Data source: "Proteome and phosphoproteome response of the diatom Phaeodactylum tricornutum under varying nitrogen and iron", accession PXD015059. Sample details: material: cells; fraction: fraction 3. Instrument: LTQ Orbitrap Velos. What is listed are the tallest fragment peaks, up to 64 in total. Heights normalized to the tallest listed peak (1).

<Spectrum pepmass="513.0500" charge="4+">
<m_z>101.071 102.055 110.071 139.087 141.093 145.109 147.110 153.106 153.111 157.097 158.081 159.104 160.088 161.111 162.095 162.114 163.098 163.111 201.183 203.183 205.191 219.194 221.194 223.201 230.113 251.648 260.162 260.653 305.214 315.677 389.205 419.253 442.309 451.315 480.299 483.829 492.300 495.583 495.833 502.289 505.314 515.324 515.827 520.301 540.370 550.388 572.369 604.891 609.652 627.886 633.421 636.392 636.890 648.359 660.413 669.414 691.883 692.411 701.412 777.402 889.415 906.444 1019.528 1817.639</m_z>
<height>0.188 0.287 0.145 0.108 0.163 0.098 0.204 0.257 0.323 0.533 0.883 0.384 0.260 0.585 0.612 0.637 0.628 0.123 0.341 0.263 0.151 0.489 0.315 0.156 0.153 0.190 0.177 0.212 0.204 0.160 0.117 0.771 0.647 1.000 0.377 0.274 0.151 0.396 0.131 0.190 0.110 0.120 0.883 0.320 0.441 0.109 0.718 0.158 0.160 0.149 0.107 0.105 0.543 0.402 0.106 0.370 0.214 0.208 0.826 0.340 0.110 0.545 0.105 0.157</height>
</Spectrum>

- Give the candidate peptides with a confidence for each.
  (itraq8)-NTQEELM(ox)K(itraq8)K(itraq8) - very strong

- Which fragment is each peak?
  y1	451.32
y3^2	515.83
y6^2	701.41
b1	419.25
y4^2	572.37
y2^2	442.31
b5	906.44
y5^2	636.89
y4-CH4SO^2	540.37
b3	648.36
y6-CH4SO^2	669.41
b4	777.40
b2	520.30
immonium E	102.06
y3-CH4SO^2	483.83
y6-H2O^2	692.41
whole tag	305.21
b2-H2O	502.29
immonium Q	101.07
y5-CH4SO^2	604.89
y5-H2O^2	627.89
b5-NH3	889.42
b6	1019.53